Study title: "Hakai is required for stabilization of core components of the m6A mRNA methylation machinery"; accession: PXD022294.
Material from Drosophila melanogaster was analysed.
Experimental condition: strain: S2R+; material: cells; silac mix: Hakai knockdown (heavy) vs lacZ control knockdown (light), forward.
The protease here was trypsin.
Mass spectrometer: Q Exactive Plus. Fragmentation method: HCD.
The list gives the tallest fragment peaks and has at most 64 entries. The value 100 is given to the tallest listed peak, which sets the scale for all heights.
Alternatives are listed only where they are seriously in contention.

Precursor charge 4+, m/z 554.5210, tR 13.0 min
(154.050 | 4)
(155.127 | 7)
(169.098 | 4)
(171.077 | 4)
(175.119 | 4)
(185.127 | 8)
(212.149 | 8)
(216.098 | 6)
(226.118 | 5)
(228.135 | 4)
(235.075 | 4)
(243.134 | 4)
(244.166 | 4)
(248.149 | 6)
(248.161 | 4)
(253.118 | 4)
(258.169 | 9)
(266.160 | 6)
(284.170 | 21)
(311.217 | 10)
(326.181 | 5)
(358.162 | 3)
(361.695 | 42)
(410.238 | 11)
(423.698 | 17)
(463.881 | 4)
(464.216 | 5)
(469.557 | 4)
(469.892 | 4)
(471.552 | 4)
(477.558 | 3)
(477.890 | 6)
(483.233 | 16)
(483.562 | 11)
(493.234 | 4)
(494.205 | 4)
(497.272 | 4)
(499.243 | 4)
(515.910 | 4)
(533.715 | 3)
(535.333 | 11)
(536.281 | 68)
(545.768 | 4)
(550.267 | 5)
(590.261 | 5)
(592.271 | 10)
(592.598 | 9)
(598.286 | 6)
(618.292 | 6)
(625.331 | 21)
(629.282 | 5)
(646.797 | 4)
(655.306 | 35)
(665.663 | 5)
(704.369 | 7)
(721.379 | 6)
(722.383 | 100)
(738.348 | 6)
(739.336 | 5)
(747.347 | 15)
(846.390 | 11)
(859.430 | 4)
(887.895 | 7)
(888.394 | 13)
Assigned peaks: 185.127 -> y1, 410.238 -> y3, 497.272 -> y4, 625.331 -> y6, 722.383 -> y7, 361.695 -> y7(2+), 235.075 -> b2, 499.243 -> b4, 358.162 -> b6(2+), 598.286 -> b10(2+), 655.306 -> b11(2+), 469.557 -> b12(3+), 747.347 -> b13(2+), 536.281 -> y5-18, 704.369 -> y7-18, 171.077 -> b2-64, 646.797 -> b11-17(2+), 738.348 -> b13-18(2+), 550.267 -> prec-17(4+), 169.098 -> PA internal, 216.098 -> SQ internal, 226.118 -> PQ internal, 248.149 -> EK[Label:13C(6)15N(2)]-18 internal, 266.160 -> EK[Label:13C(6)15N(2)] internal, 469.892 -> b12(3+) iso1
Putative peptide: SM[Oxidation]K[Label:13C(6)15N(2)]QESSQEK[Label:13C(6)15N(2)]NPSPAGSPQR[Label:13C(6)15N(4)]
How sure: very high
Close rivals: -
Theoretical neutral mass: 2214.0545 Da
Bonds covered: 11 of 19
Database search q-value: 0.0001
Taxon: Drosophila melanogaster
Neutral mass: 2214.055 Da